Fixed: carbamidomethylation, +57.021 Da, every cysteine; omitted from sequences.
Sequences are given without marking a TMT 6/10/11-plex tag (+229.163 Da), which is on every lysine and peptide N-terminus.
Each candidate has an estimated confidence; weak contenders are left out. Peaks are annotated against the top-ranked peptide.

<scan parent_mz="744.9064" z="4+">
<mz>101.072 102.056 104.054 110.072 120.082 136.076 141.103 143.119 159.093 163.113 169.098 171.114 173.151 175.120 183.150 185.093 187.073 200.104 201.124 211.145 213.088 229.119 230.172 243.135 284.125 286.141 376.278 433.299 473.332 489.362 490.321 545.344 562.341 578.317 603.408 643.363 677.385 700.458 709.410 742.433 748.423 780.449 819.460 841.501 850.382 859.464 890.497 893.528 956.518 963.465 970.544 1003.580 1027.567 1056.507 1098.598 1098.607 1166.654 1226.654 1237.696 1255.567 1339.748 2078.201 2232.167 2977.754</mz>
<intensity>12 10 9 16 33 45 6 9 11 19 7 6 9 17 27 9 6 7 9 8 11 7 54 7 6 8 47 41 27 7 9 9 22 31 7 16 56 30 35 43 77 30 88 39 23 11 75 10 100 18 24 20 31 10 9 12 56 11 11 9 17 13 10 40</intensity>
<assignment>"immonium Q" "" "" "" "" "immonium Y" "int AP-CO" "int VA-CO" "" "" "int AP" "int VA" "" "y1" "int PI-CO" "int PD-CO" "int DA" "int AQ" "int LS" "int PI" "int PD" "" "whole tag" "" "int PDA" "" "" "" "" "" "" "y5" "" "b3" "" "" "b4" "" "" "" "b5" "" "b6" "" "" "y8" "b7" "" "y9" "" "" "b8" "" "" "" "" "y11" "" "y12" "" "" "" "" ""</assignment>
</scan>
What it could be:
1) YANVAAALSTTGYGAVAPIPDAQTVLGR, 90%
Mods: only the fixed ones; Error: +1.5 ppm; Bonds covered: 12 of 27; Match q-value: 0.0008; Protein: 2-Keto-3-deoxygluconate kinase (kdgK, Q0K1X2); Observed mass: 2975.596 Da

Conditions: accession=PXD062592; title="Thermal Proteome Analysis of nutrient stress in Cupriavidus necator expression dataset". The biological material was derived from Cupriavidus necator H16. enzyme=trypsin. Data acquired on Q Exactive. Note that fragments of known charge are reported as if singly charged.